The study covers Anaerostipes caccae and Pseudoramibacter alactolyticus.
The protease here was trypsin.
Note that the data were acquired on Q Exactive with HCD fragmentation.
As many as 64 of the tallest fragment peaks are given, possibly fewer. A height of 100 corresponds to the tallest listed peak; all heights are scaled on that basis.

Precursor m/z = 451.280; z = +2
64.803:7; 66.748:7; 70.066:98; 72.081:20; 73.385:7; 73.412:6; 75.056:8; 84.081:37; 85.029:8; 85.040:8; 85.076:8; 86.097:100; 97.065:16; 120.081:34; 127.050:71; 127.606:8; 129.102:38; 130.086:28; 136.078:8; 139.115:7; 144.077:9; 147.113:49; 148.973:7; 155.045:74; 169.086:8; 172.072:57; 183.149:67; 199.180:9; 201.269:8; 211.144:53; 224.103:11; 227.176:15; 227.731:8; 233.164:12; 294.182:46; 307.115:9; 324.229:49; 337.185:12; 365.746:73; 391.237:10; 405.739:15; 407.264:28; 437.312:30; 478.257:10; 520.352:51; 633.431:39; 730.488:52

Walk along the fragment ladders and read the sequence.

Neutral precursor mass: 900.545 Da, from m/z 451.280 at charge 2+.

y series, reading in from the C-terminus, initial value water plus a proton (19.018):
y1 147.113: +128.095 = K
y2 294.182: +147.069 = F
y3 407.264: +113.082 = L/I
y4 520.352: +113.088 = L/I
y5 633.431: +113.079 = L/I
y6 730.488: +97.057 = P
Last y -> MH+ (whole peptide): 171.06 = possibly G + N

These steps get as far as <gap 171.06>PLLLFK, leaving the gaps open. L stands for leucine or isoleucine, which have the same mass.

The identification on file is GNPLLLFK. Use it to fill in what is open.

- GN: calculated 171.064, observed 171.06
Peptide mass: 900.543 Da (calculated).

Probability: 99%
Annotated peaks:
* 70.066 = imm. P
* 84.081 = imm. K-NH3
* 86.097 = imm. L/I
* 120.081 = imm. F
* 129.102 = y1-H2O+
* 130.086 = y1-NH3+
* 144.077 = a2+
* 147.113 = y1+
* 155.045 = b2-NH3+
* 172.072 = b2+
* 183.149 = internal PL-CO
* 199.180 = internal LL-CO
* 211.144 = internal PL
* 227.176 = internal LL
* 294.182 = y2+
* 324.229 = internal PLL
* 365.746 = y6++
* 407.264 = y3+
* 437.312 = internal PLLL
* 520.352 = y4+
* 633.431 = y5+
* 730.488 = y6+